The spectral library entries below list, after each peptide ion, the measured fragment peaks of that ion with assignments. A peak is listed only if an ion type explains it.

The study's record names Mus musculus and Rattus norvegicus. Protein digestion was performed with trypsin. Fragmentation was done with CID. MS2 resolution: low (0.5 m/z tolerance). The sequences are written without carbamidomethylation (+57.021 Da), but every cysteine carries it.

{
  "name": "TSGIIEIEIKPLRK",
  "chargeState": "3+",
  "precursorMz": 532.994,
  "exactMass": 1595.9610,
  "moz": [189.00,228.04,472.27,563.50,620.06,676.68,705.12,748.60],
  "relInt": [4,3,4,15,64,13,100,14],
  "ann": ["b(2)","b(3)-H2O","b(5)","y(9)²⁺","y(10)²⁺","y(11)²⁺","y(12)²⁺","y(13)²⁺"]
}
Chance of being right: 0.99

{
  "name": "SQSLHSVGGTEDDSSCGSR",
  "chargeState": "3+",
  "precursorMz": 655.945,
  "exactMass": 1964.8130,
  "moz": [319.16,479.18,557.35,566.24,599.85,721.38,739.38,768.37,875.91,883.18,1012.48],
  "relInt": [21,55,25,77,39,41,41,51,53,100,24],
  "ann": ["y(3)","y(4)","y(10)²⁺","y(5)","b(12)²⁺","b(7)-H2O","b(7)","y(7)","y(17)²⁺","y(8)","y(9)"]
}
Chance of being right: 0.99

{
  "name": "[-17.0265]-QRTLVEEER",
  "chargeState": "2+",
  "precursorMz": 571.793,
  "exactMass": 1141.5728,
  "moz": [175.04,268.09,304.09,352.17,369.16,433.16,581.34,661.35,710.34,774.23,839.36,875.39,968.42],
  "relInt": [18,26,88,24,22,30,18,58,64,31,100,39,30],
  "ann": ["y(1)","b(2)","y(2)","b(3)-NH3","b(3)","y(3)","b(5)","y(5)","b(6)","y(6)","b(7)","y(7)","b(8)"]
}
Chance of being right: 0.99

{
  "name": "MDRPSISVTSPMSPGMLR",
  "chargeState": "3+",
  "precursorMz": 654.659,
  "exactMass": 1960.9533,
  "moz": [444.69,488.28,494.25,528.76,537.76,573.27,586.45,660.32,686.42,700.37,787.29,791.42,886.38,888.38,1074.45],
  "relInt": [62,16,17,41,33,33,14,21,13,11,22,18,32,100,14],
  "ann": ["y(8)²⁺","y(9)²⁺","b(9)²⁺","b(10)-H2O²⁺","b(10)²⁺","y(5)","b(11)²⁺","y(6)","b(13)-H2O²⁺","b(6)","b(7)","y(7)","b(8)","y(8)","b(10)"]
}
Chance of being right: 0.99